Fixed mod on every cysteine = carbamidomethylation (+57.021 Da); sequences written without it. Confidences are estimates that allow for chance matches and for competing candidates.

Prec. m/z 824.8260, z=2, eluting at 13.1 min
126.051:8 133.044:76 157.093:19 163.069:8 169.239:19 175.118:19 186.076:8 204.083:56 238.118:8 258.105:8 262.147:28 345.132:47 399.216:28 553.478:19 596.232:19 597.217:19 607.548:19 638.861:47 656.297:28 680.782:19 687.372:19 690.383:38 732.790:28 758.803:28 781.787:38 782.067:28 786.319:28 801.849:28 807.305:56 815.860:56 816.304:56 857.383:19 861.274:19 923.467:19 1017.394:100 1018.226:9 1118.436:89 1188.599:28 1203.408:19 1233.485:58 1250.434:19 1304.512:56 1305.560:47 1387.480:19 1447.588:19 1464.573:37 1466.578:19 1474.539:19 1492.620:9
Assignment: SPCADTCSNQEHSR - very high, 99%
Backbone bonds with an ion: 7 of 13; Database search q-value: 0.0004; Protein match: Mucin-5AC (MUC5AC, P98088); Position in protein: 349-362; Organism: Homo sapiens
Assigned peaks: imm(C(cam)) (133.044), y1 (175.118), y2 (262.147), y3 (399.216), y12(2+) (732.790), parent-NH3(2+) (816.304), y7 (857.383), b8-H2O (861.274), y10 (1233.485), b11 (1250.434), y11 (1304.512), b12 (1387.480), y12 (1464.573), b13 (1474.539)

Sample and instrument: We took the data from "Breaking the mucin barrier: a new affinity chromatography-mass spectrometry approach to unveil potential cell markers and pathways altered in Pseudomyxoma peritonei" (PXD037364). Species listed for the study: Homo sapiens and Trypanosoma cruzi cruzi. Proteolysis: trypsin. Instrument = TripleTOF 6600.